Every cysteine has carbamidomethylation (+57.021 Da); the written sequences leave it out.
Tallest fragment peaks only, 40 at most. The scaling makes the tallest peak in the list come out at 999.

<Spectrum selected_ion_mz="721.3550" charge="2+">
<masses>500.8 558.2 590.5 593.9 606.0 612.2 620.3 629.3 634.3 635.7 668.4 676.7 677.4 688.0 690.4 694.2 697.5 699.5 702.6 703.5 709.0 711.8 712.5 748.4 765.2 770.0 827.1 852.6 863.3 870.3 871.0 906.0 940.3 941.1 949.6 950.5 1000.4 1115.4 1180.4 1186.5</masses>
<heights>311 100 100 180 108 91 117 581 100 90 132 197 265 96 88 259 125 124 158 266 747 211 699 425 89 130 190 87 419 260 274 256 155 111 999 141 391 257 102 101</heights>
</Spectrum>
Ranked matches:
1) ALAADHDASASAVSR 99%
Mods: none
Molecular formula: C58H96N20O23
Theoretical neutral mass: 1440.6957 Da
Observed mass: 1440.695 Da
Order taken from the database: A1-L2, S9-V13
Identified fragments: 712.5 precursor-H2O++, 629.3 y13++, 748.4 y8, 863.3 y9, 1000.4 y10, 500.8 y10++, 694.2 b7, 1115.4 y11, 593.9 y12++, 1180.4 b13, 1186.5 y12, 634.3 b14++, 558.2 y11++, 765.2 b8

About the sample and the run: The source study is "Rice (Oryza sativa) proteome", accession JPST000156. Sample organism: Oryza sativa. Experimental condition: material: undifferentiated cultured cells; extract: tryptic digest; fraction: SCX fraction 2. Peptides were produced with trypsin as the protease. The instrument used was LTQ Orbitrap. Low-resolution MS/MS; allow 0.5 m/z on fragment masses.